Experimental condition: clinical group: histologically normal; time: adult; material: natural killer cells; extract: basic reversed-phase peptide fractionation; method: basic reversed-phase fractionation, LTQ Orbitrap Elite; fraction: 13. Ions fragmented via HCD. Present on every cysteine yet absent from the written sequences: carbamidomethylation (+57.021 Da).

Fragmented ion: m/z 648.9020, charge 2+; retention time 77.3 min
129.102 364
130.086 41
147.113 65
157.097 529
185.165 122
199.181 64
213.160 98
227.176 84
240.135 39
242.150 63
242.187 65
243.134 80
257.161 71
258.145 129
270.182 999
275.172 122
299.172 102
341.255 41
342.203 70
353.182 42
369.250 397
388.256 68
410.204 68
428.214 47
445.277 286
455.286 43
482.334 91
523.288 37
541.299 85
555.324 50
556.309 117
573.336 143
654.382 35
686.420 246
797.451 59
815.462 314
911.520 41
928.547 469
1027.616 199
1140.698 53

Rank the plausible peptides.
* (carb)-LLVLELQGLQK, probability 0.99

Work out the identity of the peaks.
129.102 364 a1
130.086 41 y1-NH3
147.113 65 y1
157.097 529 b1
185.165 122 int LV-CO
199.181 64 n/a
213.160 98 int LV
227.176 84 n/a
240.135 39 n/a
242.150 63 int LQ
242.187 65 a2
243.134 80 int LE
257.161 71 y2-H2O
258.145 129 y2-NH3
270.182 999 b2
275.172 122 y2
299.172 102 int LQG
341.255 41 a3
342.203 70 int VLE
353.182 42 n/a
369.250 397 b3
388.256 68 y3
410.204 68 n/a
428.214 47 int ELQG
445.277 286 y4
455.286 43 int LVLE
482.334 91 b4
523.288 37 n/a
541.299 85 n/a
555.324 50 n/a
556.309 117 y5-NH3
573.336 143 y5
654.382 35 n/a
686.420 246 y6
797.451 59 y7-H2O
815.462 314 y7
911.520 41 y8-NH3
928.547 469 y8
1027.616 199 y9
1140.698 53 y10

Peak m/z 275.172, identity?
m/z 275.172, ion y2, the last 2 residues (QK), charge 1+.